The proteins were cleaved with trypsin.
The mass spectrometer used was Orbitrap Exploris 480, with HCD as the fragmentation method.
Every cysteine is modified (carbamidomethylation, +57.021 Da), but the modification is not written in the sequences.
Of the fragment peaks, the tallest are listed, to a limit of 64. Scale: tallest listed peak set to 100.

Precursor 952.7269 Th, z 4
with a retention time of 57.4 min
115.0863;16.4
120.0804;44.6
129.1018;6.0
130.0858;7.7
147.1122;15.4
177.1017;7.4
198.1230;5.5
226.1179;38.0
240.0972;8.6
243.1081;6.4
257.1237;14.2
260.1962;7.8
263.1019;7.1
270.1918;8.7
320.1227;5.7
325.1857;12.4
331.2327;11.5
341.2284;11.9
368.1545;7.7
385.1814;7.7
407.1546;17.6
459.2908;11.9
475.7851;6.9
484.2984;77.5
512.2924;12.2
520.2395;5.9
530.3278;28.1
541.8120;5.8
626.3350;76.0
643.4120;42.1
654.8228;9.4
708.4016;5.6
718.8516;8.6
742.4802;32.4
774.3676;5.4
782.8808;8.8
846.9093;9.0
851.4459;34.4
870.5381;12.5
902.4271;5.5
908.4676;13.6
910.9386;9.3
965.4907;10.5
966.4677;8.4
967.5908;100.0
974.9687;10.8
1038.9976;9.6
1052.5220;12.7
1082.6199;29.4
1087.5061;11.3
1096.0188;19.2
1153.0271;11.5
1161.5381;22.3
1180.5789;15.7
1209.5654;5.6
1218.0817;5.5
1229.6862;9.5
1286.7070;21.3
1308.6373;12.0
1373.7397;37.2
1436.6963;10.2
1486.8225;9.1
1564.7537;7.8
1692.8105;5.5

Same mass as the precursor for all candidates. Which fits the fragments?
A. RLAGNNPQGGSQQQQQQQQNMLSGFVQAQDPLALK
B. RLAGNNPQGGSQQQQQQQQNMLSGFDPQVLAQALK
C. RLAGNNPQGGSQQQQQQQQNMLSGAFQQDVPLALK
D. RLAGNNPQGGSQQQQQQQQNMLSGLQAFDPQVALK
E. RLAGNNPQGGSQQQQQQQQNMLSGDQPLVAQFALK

RLAGNNPQGGSQQQQQQQQNMLSGFDPQVLAQALK (B). Matched b and y ion counts: 32 for A, 39 for B, 30 for C, 30 for D and 30 for E.

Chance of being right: 0.99
Peak annotations: 967.5908: y9, 484.2984: y9^2, 626.3350: b6, 120.0804: F immonium, 643.4120: y6, 226.1179: int(PQ), 1373.7397: y13, 851.4459: b8, 742.4802: y7, 1082.6199: y10, 530.3278: y5, 1161.5381: b21^2, 1286.7070: y12, 1096.0188: b20^2, 407.1546: int(SGFD), 1180.5789: b12, 147.1122: y1, 257.1237: int(QQ), 908.4676: b9, 1052.5220: b11, 870.5381: y8, 325.1857: int(PQV), 512.2924: b5, 1308.6373: b13, 459.2908: y4, 341.2284: b3, 331.2327: y3, 1153.0271: b21-NH3^2, 1087.5061: b20-NH3^2, 974.9687: b18^2, 965.4907: b10, 1436.6963: b14, 1038.9976: b19^2, 1229.6862: y11, 654.8228: b13^2, 910.9386: b17^2, 1486.8225: y14, 846.9093: b16^2, 782.8808: b15^2, 270.1918: b2, 718.8516: b14^2, 260.1962: y2, 1564.7537: b15, 130.0858: y1-NH3, 385.1814: int(QQQ), 263.1019: int(FD), 475.7851: y9-NH3^2, 243.1081: int(QN), 129.1018: y1-H2O, 541.8120: y10^2, 320.1227: int(GFD), 1209.5654: b22-NH3^2, 198.1230: int(PQ-CO), 1218.0817: b22^2, 1692.8105: b16, 902.4271: b17-NH3^2, 774.3676: b15-NH3^2